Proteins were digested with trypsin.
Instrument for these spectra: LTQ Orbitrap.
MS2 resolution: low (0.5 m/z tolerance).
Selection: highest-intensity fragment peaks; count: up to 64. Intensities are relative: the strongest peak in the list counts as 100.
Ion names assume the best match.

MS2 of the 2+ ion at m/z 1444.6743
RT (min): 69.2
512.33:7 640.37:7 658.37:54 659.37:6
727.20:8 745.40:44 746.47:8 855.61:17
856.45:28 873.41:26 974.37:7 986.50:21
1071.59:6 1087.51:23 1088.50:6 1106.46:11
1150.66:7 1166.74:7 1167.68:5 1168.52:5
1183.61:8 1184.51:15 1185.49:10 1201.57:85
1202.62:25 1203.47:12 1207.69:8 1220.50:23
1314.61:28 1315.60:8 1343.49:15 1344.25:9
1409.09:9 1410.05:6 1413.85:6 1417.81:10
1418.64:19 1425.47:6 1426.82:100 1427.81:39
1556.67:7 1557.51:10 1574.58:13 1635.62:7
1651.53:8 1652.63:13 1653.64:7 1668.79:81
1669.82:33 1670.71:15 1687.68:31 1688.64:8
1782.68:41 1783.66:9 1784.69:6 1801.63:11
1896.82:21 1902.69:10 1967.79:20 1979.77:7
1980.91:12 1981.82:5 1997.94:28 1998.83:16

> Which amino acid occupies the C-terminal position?
The residue is lysine (K).

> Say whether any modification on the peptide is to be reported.
No.

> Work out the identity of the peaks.
y6: 658.37
y7: 745.40
y8: 873.41
y9: 986.50
y10: 1087.51
y11: 1201.57
y12: 1314.61
y15: 1668.79
y16: 1782.68
y17: 1896.82
y18: 1967.79
y22^2: 1150.66
y23^2: 1207.69
y26^2: 1343.49
b12: 1106.46
b13: 1220.50
b16: 1574.58
b17: 1687.68
b18: 1801.63
b19: 1902.69
y6-H2O: 640.37
y8-NH3: 856.45
y11-H2O: 1183.61
y11-NH3: 1184.51
b11-H2O: 974.37
b16-H2O: 1556.67
b16-NH3: 1557.51
b20-H2O: 1997.94
y6 13C: 659.37
y7 13C: 746.47
y11-NH3 13C: 1185.49
y11 13C: 1202.62
y12 13C: 1315.60
y15 13C: 1669.82
b17 13C: 1688.64
y16 13C: 1783.66

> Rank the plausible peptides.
{"TTSNANSSGTANNPQEINTIQSPGIEDK": 0.99}

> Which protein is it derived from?
Serine/threonine-protein kinase AKL1 (AKL1, P38080), residues 437 to 464.

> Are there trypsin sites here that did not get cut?
No site was missed.

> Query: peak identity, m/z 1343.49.
What appears at m/z 1343.49 is y26^2, namely the last 26 residues (SNANSSGTANNPQEINTIQSPGIEDK), charge 2+.

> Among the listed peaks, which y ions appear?
y6, y7, y8, y9, y10, y11, y12, y15, y16, y17, y18, y22, y23 and y26.